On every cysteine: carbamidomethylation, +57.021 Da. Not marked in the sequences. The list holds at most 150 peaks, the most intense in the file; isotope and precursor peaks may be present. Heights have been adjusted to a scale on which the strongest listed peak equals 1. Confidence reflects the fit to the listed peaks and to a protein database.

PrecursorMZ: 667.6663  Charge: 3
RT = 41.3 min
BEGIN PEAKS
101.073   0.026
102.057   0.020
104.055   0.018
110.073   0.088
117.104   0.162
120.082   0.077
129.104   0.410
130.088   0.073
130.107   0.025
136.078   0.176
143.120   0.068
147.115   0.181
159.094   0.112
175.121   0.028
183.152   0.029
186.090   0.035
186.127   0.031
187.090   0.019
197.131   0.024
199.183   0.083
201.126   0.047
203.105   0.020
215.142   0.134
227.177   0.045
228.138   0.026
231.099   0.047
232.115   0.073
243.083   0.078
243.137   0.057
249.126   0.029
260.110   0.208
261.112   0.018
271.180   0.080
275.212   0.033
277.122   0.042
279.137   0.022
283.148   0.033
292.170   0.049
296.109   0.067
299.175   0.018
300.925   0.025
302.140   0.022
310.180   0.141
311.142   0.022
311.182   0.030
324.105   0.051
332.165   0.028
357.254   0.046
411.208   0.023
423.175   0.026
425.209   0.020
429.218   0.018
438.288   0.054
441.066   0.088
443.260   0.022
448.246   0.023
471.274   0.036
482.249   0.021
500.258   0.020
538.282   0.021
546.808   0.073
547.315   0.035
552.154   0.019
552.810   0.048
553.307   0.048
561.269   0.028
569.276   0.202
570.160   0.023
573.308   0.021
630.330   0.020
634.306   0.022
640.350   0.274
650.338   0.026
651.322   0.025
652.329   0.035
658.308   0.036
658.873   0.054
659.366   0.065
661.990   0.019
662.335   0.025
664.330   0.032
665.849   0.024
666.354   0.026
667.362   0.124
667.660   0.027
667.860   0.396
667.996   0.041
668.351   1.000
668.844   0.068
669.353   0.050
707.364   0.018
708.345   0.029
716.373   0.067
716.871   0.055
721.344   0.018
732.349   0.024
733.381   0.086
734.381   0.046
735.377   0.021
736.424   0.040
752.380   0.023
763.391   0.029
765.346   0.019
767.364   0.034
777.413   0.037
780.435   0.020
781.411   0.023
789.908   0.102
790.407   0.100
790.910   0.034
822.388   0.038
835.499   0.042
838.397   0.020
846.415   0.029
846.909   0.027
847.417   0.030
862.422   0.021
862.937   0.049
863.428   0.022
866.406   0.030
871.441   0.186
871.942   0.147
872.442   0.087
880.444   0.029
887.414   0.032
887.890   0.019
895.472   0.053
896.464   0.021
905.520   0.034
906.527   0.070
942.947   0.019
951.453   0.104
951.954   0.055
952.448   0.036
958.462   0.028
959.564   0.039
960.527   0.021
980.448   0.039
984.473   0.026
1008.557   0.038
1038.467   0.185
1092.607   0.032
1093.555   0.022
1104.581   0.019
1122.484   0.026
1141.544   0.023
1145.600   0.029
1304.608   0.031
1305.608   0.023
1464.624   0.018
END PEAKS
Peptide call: not identified

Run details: Experimental condition: material: bacterial cells; medium: meat simulation medium; time: exponential growth phase. The enzyme used for digestion was trypsin. Recorded with HCD fragmentation (instrument: Q Exactive HF-X).